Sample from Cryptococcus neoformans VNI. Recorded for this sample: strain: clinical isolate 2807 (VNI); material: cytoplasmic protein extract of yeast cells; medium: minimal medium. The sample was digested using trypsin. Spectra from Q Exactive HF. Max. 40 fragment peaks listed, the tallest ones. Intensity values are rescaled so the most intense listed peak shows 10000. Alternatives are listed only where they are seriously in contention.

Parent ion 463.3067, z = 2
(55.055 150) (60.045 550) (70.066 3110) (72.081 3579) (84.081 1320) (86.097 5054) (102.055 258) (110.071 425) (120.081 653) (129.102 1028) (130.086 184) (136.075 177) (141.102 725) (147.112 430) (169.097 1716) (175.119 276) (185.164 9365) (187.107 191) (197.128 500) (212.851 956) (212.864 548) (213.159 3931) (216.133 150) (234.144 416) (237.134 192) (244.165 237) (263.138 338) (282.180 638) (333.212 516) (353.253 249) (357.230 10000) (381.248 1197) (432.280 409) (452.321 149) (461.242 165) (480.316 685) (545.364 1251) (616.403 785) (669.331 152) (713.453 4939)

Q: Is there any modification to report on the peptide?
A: Negative.

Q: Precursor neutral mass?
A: From (m/z − 1.00728) × 2 we get 924.599 Da.

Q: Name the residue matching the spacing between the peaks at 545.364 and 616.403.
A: A difference of 71.039 is observed; it matches alanine (A), residue mass 71.037.

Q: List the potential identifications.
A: LVPALVVSK
Estimated confidence: very high

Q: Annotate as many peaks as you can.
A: S immonium (60.045); P immonium (70.066); V immonium (72.081); K-NH3 immonium (84.081); L/I immonium (86.097); y1-H2O (129.102); y1-NH3 (130.086); int. PA-CO (141.102); y1 (147.112); int. PA (169.097); a2 (185.164); int. VS (187.107); int. VP (197.128); b2 (213.159); y2-H2O (216.133); y2 (234.144); int. PAL (282.180); y3 (333.212); a4 (353.253); y7^2 (357.230); b4 (381.248); y4 (432.280); int. PALVV (480.316); y5 (545.364); y6 (616.403); y7 (713.453)

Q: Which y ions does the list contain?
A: y1, y2, y3, y4, y5, y6 and y7.

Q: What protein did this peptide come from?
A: acetylornithine transaminase (CNAG_00622, J9VM27), residues 433 to 441.

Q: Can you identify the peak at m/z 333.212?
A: The peak at m/z 333.212 is assigned to y3, which represents the last 3 residues (VSK), charge 1+.